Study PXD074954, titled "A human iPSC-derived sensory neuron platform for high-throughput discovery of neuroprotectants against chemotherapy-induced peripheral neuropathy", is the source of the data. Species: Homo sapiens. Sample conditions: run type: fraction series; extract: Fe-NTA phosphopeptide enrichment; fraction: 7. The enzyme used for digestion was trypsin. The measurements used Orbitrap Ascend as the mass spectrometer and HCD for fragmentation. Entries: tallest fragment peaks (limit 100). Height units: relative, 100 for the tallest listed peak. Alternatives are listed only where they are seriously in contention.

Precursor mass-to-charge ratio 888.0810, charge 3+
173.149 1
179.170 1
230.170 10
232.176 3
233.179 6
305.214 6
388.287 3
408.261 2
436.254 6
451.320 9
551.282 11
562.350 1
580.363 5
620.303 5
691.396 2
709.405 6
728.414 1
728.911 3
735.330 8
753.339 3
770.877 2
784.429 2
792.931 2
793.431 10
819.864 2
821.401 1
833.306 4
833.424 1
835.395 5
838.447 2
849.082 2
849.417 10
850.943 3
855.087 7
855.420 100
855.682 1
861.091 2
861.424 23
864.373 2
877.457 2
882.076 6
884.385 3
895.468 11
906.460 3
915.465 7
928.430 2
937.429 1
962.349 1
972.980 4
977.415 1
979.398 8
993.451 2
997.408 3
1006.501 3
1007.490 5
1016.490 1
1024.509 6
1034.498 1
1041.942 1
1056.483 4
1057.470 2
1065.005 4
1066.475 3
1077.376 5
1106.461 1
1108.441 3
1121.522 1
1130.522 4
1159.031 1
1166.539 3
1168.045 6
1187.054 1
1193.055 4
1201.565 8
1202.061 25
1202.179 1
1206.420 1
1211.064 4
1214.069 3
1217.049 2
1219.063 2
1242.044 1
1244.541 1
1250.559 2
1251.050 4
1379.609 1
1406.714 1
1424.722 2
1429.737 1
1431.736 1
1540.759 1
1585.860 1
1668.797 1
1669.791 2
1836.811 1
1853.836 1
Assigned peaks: 451.320 y1 +K[+304.2071], 580.363 y2 +E, 709.405 y3 +E, 838.447 y4 +E, 895.468 y5 +G, 1024.509 y6 +E, 728.911 y7++ +K[+304.2071], 1585.860 y8 +E, 793.431 y8++, 850.943 y9++ +D, 915.465 y10++ +E, 972.980 y11++ +D, 1056.483 y12++ +S[+79.9663], 436.254 b1 +[+304.2071]-M, 551.282 b2 +D, 833.306 b4 +S[+79.9663]D, 962.349 b5 +E, 1077.376 b6 +D, 1206.420 b7 +E, 819.864 b8++ +K[+304.2071], 884.385 b9++ +E, 977.415 b11++ +GE, 1041.942 b12++ +E, 1106.461 b13++ +E, 562.350 y2-H2O, 691.396 y3-H2O, 877.457 y5-H2O, 1006.501 y6-H2O, 1007.490 y6-NH3, 784.429 y8-H2O++, 906.460 y10-H2O++, 1065.005 y13-H3PO4++, 620.303 b3-H3PO4, 735.330 b4-H3PO4, 864.373 b5-H3PO4, 979.398 b6-H3PO4, 1108.441 b7-H3PO4, 770.877 b8-H3PO4++, 1669.791 b9-H3PO4, 835.395 b9-H3PO4++, 928.430 b11-H3PO4++, 1057.470 b13-H3PO4++, 408.261 a1, 855.420 prec-H3PO4+++, 882.076 prec-H2O+++, 305.214 tag ion
ID: [+304.2071]-MDS[+79.9663]DEDEK[+304.2071]EGEEEK[+304.2071]
Confidence: secure
Close rivals: n/a
Chemical formula: C88[13C]21H176N19[15N]6O46PS | Precursor mass error: +1.0 ppm | Share of listed intensity explained: 62% | Order not shown by the fragments: none